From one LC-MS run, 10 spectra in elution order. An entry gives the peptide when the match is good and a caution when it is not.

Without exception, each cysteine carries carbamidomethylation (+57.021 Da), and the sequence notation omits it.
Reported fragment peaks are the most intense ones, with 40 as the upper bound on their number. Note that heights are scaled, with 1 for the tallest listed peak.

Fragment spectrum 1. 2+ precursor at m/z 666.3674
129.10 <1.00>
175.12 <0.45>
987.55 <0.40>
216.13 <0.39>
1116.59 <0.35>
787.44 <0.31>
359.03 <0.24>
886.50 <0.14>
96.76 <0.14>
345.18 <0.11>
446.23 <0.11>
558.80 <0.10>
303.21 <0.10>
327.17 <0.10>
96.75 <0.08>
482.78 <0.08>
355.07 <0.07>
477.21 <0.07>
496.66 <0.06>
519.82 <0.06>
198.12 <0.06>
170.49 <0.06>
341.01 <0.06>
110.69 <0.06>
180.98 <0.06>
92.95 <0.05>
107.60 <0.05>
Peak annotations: no assignments
Ranking: unidentified
Precursor neutral mass: 1330.720 Da

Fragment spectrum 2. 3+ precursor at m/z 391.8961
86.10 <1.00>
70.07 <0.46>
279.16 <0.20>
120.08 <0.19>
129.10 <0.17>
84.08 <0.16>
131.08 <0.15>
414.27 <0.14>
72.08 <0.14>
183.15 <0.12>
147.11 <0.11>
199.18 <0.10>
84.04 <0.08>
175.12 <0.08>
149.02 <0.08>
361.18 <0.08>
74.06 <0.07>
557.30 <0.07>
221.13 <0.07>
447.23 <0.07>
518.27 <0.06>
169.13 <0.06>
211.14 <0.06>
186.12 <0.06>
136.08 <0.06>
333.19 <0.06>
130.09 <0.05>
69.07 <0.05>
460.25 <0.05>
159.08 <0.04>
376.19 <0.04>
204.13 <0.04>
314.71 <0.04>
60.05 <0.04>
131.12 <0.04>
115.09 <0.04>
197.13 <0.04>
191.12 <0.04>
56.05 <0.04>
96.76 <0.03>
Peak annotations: imm. L/I (86.10), imm. P (70.07), imm. F (120.08), imm. K-NH3 (84.08), internal-PL-CO (183.15), y1 (175.12), y4 (447.23), y5 (518.27), internal-PL (211.14), internal-GK (186.12), internal-GKF (333.19), y3 (376.19), imm. S (60.05)
Ranking:
  IGKFPLAANSR - 55%
Precursor neutral mass: 1172.666 Da

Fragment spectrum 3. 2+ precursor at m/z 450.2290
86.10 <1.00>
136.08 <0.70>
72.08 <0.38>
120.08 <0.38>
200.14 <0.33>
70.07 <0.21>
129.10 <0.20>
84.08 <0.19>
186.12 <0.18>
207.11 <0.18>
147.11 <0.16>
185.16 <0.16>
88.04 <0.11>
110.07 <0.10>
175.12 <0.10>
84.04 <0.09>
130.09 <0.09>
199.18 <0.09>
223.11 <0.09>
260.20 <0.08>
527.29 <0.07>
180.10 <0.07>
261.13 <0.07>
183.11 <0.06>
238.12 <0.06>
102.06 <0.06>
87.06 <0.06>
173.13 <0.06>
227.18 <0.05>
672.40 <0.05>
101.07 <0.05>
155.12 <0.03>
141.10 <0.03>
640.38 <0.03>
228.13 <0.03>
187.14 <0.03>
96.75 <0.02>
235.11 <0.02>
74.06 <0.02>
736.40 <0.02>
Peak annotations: imm. L/I (86.10), imm. Y (136.08), imm. F (120.08), y1-H2O (129.10), imm. K-NH3 (84.08), a2 (207.11), y1 (147.11), imm. E-H2O (84.04), y1-NH3 (130.09), y2 (260.20), imm. E (102.06), b2 (235.11), y6 (736.40)
Ranking:
  YAEEFIK - 45%
Precursor neutral mass: 898.443 Da

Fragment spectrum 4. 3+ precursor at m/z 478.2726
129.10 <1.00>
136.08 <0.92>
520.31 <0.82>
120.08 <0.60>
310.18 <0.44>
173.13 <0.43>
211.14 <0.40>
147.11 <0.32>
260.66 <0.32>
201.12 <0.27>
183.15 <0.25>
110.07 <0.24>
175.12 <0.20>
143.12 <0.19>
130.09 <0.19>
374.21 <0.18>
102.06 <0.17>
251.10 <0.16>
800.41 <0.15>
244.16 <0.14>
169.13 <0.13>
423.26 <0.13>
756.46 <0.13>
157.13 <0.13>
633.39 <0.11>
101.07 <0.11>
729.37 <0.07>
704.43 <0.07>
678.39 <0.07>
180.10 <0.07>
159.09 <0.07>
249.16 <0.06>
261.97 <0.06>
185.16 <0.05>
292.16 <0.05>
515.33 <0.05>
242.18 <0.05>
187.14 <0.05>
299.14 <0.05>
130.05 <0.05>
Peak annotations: no assignments
Ranking: no confident match
Precursor neutral mass: 1431.796 Da

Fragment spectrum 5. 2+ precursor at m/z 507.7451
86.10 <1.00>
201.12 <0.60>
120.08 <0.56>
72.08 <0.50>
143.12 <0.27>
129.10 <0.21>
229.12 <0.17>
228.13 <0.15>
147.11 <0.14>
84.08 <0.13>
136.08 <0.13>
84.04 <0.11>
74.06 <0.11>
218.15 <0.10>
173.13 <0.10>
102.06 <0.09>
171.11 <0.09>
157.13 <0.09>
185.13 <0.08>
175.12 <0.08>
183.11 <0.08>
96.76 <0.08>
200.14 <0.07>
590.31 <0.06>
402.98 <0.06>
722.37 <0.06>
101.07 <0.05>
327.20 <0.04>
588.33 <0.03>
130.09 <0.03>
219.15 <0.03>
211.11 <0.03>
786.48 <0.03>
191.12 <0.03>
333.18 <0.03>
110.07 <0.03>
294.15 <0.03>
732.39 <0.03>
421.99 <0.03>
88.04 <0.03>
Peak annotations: no assignments
Ranking: no reliable match
Precursor neutral mass: 1013.476 Da

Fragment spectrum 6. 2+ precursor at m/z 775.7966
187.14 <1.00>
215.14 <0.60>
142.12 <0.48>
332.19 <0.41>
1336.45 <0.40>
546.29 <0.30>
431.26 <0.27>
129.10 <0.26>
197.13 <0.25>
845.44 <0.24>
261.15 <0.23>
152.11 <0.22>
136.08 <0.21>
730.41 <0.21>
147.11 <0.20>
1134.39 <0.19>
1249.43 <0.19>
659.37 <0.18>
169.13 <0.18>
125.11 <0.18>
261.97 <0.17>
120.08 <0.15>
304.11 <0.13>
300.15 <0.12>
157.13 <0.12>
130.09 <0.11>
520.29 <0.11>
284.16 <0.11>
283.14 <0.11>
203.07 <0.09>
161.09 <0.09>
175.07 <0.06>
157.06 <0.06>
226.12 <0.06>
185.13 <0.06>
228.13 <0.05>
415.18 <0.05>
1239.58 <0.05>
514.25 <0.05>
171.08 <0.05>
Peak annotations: no assignments
Ranking: not identified
Precursor neutral mass: 1549.579 Da

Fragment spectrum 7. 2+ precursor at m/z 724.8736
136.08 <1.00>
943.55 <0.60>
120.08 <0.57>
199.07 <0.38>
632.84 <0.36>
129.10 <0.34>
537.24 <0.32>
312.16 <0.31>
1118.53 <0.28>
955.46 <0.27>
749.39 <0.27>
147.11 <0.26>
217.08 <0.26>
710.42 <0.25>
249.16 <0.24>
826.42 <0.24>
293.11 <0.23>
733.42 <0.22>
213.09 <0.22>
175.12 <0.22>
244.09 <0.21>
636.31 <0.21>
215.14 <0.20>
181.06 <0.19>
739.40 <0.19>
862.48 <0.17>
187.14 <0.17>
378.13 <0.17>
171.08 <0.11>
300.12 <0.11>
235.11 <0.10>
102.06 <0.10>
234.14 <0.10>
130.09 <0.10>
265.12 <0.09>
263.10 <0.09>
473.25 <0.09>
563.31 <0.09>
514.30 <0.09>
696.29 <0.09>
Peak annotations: no assignments
Ranking: no peptide assigned
Precursor neutral mass: 1447.733 Da

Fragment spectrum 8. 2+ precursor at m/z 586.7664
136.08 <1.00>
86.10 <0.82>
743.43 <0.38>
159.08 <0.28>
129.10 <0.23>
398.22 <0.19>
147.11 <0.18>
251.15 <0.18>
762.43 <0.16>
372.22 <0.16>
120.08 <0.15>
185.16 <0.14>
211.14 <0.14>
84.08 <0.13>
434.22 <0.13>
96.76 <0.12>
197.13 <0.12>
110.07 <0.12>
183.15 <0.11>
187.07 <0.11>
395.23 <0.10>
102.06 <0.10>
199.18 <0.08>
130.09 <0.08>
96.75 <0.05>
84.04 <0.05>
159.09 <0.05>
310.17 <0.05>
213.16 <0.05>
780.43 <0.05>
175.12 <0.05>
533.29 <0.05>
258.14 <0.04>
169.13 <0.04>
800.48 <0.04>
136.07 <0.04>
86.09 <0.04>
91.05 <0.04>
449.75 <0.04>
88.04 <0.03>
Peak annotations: no assignments
Ranking: no confident match
Precursor neutral mass: 1171.518 Da

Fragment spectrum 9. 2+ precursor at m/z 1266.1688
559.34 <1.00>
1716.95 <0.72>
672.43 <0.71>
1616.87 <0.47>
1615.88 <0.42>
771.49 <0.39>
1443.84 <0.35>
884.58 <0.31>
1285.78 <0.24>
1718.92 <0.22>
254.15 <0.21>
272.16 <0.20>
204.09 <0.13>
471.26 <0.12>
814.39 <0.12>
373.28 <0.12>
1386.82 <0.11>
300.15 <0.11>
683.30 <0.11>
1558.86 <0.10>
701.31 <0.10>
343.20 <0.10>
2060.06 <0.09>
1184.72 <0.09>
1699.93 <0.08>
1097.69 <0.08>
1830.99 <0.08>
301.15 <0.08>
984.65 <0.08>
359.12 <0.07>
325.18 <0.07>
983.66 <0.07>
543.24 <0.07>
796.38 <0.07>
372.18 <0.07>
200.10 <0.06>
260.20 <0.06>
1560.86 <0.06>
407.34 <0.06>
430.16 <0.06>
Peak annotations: no assignments
Ranking: no reliable match
Precursor neutral mass: 2530.323 Da

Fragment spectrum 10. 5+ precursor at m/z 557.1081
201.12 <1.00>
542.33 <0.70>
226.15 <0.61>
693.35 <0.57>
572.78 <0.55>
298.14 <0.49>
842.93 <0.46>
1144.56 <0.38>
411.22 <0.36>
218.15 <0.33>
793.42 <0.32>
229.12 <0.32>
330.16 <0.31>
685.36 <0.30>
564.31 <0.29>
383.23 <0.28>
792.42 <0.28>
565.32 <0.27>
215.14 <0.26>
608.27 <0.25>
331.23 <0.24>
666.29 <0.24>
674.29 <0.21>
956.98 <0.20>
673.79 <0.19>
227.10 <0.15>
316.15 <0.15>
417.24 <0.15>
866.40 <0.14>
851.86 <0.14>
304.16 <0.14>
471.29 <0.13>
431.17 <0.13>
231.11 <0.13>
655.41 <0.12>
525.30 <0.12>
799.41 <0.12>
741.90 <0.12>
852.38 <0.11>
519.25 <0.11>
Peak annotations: no assignments
Ranking: unidentified
Precursor neutral mass: 2780.504 Da

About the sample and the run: Origin (species): Trichoplax sp. H2. Sample conditions: material: whole animals. The sample was digested using trypsin. Spectra were recorded on Q Exactive using HCD fragmentation.